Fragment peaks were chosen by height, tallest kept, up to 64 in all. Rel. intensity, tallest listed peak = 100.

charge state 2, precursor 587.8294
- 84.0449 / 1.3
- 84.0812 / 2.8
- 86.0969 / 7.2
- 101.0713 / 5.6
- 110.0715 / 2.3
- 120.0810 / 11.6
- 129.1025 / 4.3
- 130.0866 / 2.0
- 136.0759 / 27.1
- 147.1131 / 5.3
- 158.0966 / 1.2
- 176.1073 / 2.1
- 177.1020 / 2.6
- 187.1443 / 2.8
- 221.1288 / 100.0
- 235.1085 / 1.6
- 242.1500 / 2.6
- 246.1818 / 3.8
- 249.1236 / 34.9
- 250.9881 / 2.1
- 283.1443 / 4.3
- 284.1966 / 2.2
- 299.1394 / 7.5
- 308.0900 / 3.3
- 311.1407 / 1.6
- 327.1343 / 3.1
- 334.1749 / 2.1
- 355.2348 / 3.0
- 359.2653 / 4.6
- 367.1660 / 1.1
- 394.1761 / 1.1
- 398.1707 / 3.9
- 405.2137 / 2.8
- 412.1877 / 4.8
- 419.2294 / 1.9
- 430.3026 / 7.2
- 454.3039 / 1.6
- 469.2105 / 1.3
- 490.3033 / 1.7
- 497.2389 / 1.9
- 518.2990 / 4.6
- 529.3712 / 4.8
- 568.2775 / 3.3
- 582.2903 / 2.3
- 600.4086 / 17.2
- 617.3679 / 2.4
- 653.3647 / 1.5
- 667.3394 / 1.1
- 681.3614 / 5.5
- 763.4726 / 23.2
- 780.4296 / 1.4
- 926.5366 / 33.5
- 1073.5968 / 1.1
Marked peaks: 147.1131 -> y1 +K, 246.1818 -> y2 +V, 359.2653 -> y3 +L, 430.3026 -> y4 +A, 529.3712 -> y5 +V, 600.4086 -> y6 +A, 763.4726 -> y7 +Y, 926.5366 -> y8 +Y, 1073.5968 -> y9 +F, 249.1236 -> b2 +TF, 412.1877 -> b3 +Y, 129.1025 -> y1-H2O, 130.0866 -> y1-NH3, 394.1761 -> b3-H2O, 221.1288 -> a2, 235.1085 -> internal YA, 242.1500 -> internal AVA, 283.1443 -> internal FY-CO, 284.1966 -> internal VAL, 299.1394 -> internal YY-CO, 311.1407 -> internal FY, 327.1343 -> internal YY, 334.1749 -> internal YAV, 355.2348 -> internal AVAL, 398.1707 -> internal YYA, 405.2137 -> internal YAVA, 497.2389 -> internal YYAV, 84.0812 -> imm K-NH3, 86.0969 -> imm L/I, 120.0810 -> imm F, 136.0759 -> imm Y
Putative IDs: {"TFYYAVALVK": 0.99}
PTMs: none
Monoisotopic mass: 1173.6434 Da
Precursor error: +0.7 ppm
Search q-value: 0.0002
Precursor neutral mass: 1173.644 Da
Order not shown by the fragments: none

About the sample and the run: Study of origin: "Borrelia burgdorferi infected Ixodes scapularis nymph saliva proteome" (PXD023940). Experimental condition: organism: Ixodes scapularis; material: saliva. The proteins underwent trypsin digestion. Recorded on Q Exactive.